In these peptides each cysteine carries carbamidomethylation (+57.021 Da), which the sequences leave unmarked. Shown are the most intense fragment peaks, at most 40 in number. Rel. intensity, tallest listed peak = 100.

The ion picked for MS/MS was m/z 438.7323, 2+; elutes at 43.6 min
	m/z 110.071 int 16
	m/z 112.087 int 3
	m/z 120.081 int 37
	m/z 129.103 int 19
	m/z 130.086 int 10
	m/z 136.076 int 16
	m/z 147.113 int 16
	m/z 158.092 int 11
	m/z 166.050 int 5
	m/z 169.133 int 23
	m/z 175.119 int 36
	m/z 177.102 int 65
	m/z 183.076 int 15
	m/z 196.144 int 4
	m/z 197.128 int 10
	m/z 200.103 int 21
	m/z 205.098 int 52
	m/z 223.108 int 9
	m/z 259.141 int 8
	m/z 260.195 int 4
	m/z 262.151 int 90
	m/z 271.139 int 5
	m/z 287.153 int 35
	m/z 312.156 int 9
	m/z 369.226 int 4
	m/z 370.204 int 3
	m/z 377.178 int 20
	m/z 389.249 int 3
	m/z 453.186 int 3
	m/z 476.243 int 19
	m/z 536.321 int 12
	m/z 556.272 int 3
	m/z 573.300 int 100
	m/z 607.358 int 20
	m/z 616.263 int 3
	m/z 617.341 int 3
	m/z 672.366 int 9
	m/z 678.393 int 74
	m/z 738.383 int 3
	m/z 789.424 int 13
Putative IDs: {"GFVPVDSR": 0.99}
Modified residues: none
Monoisotopic mass: 875.4501 Da
Share of listed intensity explained: 65%
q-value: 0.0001
Protein: dihydrolipoyl dehydrogenase (A0A3Q7ENY7)
Species: Solanum lycopersicum
Neutral mass: 875.450 Da
Peaks accounted for: R-NH3 immonium = 112.09; F immonium = 120.08; y1-NH3 = 158.09; VP-CO internal = 169.13; y1 = 175.12; a2 = 177.10; VP internal = 197.13; b2 = 205.10; y2 = 262.15; y5++ = 287.15; PVD internal = 312.16; y3 = 377.18; y4 = 476.24; y5-NH3 = 556.27; y5 = 573.30; y6 = 672.37

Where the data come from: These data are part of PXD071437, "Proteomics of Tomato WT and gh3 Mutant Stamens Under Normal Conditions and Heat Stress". organism=Solanum lycopersicum. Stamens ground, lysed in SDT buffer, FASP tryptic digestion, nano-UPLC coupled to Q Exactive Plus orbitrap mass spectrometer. The sample: strain: Micro-Tom; material: stamens from 10 mm floral buds. Digest: trypsin.